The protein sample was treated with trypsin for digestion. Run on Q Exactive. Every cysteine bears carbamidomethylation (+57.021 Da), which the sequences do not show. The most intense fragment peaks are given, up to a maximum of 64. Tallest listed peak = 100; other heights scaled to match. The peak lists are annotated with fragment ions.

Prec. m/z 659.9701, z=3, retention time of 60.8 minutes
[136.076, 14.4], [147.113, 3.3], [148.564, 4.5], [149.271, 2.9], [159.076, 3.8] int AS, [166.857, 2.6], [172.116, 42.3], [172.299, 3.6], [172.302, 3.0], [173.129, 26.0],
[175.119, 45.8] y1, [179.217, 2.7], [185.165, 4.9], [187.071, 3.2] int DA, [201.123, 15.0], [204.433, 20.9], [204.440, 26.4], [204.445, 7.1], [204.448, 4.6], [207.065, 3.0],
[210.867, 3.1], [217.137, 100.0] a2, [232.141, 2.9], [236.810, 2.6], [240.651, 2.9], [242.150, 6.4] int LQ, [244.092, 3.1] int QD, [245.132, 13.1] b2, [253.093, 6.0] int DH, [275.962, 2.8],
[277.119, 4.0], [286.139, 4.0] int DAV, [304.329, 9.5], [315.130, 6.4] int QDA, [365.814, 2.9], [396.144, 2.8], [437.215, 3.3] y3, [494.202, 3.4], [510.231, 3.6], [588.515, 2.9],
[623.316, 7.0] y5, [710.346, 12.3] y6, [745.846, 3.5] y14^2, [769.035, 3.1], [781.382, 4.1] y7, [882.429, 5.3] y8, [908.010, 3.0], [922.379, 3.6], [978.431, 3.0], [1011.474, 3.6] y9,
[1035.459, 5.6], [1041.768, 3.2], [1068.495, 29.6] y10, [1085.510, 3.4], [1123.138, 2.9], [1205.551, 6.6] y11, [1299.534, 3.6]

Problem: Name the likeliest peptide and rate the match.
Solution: {"MLQDAVDHGETASSVFDR": "99%"}

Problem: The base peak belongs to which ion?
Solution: The ion a2 accounts for m/z 217.137: the first 2 residues (ML), charge 1+, minus CO.

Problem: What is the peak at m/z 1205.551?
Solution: That peak, m/z 1205.551, is y11: the last 11 residues (HGETASSVFDR), charge 1+.

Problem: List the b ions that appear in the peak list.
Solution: b2.

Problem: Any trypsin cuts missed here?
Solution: No missed cleavages.